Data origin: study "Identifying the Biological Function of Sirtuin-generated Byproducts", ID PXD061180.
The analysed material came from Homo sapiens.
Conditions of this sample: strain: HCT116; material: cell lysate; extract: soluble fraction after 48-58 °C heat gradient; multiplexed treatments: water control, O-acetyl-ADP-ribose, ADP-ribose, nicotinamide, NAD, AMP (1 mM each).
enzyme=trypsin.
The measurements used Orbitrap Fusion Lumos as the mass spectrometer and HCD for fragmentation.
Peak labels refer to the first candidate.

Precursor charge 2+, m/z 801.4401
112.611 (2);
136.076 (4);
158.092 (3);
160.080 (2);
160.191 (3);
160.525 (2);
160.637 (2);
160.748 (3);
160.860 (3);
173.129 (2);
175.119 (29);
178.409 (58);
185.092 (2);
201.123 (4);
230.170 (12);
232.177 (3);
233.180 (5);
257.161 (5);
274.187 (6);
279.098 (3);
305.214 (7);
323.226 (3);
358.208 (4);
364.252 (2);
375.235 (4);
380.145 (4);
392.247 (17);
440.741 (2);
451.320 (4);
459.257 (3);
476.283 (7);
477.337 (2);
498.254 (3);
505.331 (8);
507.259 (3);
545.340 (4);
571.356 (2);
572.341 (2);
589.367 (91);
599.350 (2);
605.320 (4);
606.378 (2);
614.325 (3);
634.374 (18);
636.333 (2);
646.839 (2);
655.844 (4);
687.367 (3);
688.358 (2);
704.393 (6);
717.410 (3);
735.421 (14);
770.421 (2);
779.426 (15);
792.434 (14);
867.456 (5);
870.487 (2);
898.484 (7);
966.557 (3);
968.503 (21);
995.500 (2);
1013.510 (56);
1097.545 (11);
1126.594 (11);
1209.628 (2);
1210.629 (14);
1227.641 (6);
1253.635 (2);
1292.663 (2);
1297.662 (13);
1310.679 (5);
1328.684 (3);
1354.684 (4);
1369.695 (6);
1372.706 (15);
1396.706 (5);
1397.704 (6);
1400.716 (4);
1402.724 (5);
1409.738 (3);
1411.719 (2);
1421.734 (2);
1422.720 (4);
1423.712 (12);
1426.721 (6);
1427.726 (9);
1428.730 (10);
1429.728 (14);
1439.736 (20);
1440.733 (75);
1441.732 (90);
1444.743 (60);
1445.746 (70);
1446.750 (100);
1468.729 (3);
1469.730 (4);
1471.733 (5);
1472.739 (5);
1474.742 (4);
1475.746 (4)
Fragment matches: [(175.119, "y1"), (274.187, "y2"), (375.235, "y3"), (476.283, "y4"), (589.367, "y5"), (704.393, "y6"), (867.456, "y7"), (968.503, "y8"), (1097.545, "y9"), (1210.629, "y10"), (392.247, "b1"), (505.331, "b2"), (634.374, "b3"), (735.421, "b4"), (898.484, "b5"), (1013.510, "b6"), (1126.594, "b7"), (1227.641, "b8"), (1328.684, "b9"), (158.092, "y1-17"), (257.161, "y2-17"), (358.208, "y3-17"), (459.257, "y4-17"), (571.356, "y5-18"), (572.341, "y5-17"), (687.367, "y6-17"), (717.410, "b4-18"), (995.500, "b6-18"), (1209.628, "b8-18"), (1310.679, "b9-18"), (1409.738, "b10-18"), (364.252, "a1"), (477.337, "a2"), (606.378, "a3"), (870.487, "a5"), (792.434, "precursor-18^2"), (380.145, "int TYD"), (136.076, "Imm-Y"), (305.214, "cleaved tag")]
Hits:
  [TMTpro]-SLETYDITTVR (99%)
Chemical formula: C64[13C]7H117N15[15N]2O24 | Error: +1.5 ppm | Matched intensity: 36% | Backbone bonds with an ion: 10 of 10 | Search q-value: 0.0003 | Organism: Homo sapiens | Precursor neutral mass: 1600.866 Da | Order not fixed by the main ion series: none